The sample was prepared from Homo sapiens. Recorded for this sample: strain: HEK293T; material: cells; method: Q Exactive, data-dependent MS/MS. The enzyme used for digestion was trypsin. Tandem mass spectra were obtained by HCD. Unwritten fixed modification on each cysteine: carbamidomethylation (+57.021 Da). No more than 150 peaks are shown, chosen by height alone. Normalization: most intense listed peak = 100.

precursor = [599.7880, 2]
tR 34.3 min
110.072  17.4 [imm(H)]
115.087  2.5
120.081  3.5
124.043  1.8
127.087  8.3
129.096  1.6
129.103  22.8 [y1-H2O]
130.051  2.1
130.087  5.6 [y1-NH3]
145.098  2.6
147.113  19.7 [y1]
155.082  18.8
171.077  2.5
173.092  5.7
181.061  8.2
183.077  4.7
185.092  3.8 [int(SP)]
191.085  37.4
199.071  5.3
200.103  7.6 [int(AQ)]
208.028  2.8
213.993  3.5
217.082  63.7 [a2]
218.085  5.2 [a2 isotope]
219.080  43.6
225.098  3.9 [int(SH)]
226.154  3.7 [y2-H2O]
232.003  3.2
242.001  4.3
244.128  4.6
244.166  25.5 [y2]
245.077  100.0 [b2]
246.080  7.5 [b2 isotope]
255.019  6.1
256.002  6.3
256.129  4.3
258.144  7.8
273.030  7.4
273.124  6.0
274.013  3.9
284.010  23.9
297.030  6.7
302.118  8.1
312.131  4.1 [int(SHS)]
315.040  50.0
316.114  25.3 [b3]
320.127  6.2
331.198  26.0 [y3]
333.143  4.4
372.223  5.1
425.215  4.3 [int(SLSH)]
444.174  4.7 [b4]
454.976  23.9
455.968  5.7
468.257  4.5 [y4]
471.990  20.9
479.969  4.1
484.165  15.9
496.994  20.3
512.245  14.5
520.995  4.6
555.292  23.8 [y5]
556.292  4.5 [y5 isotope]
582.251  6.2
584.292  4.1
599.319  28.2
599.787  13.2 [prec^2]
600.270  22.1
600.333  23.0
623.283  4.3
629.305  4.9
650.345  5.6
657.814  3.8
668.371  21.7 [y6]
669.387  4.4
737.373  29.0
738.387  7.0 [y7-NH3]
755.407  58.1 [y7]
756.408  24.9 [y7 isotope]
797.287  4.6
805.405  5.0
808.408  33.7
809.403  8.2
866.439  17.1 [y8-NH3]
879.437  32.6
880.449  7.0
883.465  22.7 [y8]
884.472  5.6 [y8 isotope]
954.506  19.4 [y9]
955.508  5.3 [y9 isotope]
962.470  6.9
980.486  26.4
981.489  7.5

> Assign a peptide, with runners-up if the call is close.
  DEAQSLSHSPK (confidence 99%)

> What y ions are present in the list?
y1, y2, y3, y4, y5, y6, y7, y8 and y9.